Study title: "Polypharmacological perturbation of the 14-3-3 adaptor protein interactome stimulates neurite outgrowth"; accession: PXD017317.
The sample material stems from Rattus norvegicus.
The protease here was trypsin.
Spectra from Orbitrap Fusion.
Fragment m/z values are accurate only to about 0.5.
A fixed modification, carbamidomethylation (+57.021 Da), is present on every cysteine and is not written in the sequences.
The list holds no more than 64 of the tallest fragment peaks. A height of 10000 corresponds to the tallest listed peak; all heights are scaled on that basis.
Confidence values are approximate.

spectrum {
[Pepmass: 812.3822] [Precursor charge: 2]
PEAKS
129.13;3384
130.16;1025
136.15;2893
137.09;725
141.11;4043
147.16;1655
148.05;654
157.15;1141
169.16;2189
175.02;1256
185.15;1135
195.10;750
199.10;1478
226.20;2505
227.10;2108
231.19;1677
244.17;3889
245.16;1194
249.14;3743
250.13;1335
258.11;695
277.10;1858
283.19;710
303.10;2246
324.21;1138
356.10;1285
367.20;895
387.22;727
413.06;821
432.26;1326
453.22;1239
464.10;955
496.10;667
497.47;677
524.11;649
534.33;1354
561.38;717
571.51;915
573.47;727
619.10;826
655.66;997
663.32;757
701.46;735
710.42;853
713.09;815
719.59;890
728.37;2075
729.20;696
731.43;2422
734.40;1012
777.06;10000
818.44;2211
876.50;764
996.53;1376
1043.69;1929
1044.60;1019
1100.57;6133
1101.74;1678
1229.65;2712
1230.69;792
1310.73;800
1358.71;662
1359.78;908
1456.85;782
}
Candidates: {"APPEEGPQSGLEEQR": "confident"}
Chemical formula: C67H106N20O27 | Error: -2.3 ppm | Backbone bonds with an ion: 12 of 14 | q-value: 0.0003 | Species: Rattus norvegicus | Observed mass: 1622.750 Da
Fragment annotation: [(141.11, "a2"), (157.15, "y1-18"), (169.16, "b2"), (175.02, "y1"), (303.10, "y2"), (367.20, "a4"), (432.26, "y3"), (561.38, "y4"), (719.59, "y13-18^2"), (728.37, "y13^2"), (731.43, "y6"), (777.06, "y14^2"), (818.44, "y7"), (876.50, "b9-17"), (1043.69, "y9"), (1044.60, "y9 M+1"), (1100.57, "y10"), (1101.74, "y10 M+1"), (1229.65, "y11"), (1230.69, "y11 M+1"), (1358.71, "y12")]